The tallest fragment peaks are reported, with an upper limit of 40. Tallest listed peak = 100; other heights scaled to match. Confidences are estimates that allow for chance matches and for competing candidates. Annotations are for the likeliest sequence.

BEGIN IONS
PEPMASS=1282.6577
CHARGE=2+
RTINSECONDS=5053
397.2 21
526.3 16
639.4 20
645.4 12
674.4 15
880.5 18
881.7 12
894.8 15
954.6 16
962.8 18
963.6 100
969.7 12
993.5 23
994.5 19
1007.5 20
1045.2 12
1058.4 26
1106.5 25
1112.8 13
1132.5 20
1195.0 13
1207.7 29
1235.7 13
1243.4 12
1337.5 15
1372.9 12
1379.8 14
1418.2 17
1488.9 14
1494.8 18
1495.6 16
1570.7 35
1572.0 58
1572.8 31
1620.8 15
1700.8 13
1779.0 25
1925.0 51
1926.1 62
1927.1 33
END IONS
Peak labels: y18++ 963.6 | y15 1572.0 | y15 isotope 1572.8 | b9 993.5 | b4 397.2 | b6 639.4 | y18-H2O++ 954.6 | y16 1700.8
Best match: VIIAIEPQEPGFGYEFVN[Deamidated]AVTGGR
Posterior probability: 20%
Lower-ranked matches: VIIAIEPQ[Deamidated]EPGFGYEFVNAVTGGR (10%)
Same sequence; the site is what is uncertain.
Observed mass: 2563.301 Da

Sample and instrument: The sample under study is from Cutibacterium granulosum DSM 20700. The proteins had been digested by trypsin. MS instrument: Orbitrap Fusion Lumos | fragmentation: CID. Fragment masses are of low resolution, good to about 0.5 m/z.